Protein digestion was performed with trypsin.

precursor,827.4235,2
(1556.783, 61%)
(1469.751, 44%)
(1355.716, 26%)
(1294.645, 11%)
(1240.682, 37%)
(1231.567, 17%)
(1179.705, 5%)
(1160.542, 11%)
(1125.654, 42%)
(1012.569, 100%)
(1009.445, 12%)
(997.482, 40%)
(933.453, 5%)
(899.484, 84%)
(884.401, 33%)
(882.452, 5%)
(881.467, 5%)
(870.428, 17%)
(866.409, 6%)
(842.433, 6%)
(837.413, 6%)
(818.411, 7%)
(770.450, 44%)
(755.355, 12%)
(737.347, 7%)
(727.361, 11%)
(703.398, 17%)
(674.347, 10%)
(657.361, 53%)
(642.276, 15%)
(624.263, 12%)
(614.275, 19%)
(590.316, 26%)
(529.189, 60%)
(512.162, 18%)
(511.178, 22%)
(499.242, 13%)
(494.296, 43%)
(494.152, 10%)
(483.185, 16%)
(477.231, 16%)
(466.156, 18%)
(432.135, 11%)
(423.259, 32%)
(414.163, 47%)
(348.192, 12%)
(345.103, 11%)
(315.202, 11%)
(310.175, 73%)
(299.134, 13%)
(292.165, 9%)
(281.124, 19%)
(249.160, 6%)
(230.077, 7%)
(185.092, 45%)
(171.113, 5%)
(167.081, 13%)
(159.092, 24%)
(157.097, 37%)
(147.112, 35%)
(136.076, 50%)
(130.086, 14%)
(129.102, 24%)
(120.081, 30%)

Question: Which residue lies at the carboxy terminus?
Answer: It is lysine (K).

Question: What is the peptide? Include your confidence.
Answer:
- PSNDDLLEIYALYK (0.99)

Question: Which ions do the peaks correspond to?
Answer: y1-H2O (129.102) | y1-NH3 (130.086) | imm(Y) (136.076) | y1 (147.112) | a2 (157.097) | b2-H2O (167.081) | b2 (185.092) | int ND (230.077) | b3-H2O (281.124) | y2-H2O (292.165) | b3 (299.134) | y2 (310.175) | int NDD (345.103) | int IYA (348.192) | b4 (414.163) | y3 (423.259) | int SNDD (432.135) | int EIYA (477.231) | y4 (494.296) | b5-H2O (511.178) | b5-NH3 (512.162) | b5 (529.189) | a6 (614.275) | b6-H2O (624.263) | b6 (642.276) | y5 (657.361) | a7 (727.361) | b7-H2O (737.347) | b7 (755.355) | y6 (770.450) | parent-H2O²⁺ (818.411) | y7-H2O (881.467) | y7-NH3 (882.452) | b8 (884.401) | y7 (899.484) | b9 (997.482) | y8 (1012.569) | y9 (1125.654) | b10 (1160.542) | y10 (1240.682) | y11 (1355.716) | y12 (1469.751) | y13 (1556.783)

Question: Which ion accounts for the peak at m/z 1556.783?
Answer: m/z 1556.783 represents y13, namely the last 13 residues (SNDDLLEIYALYK), charge 1+.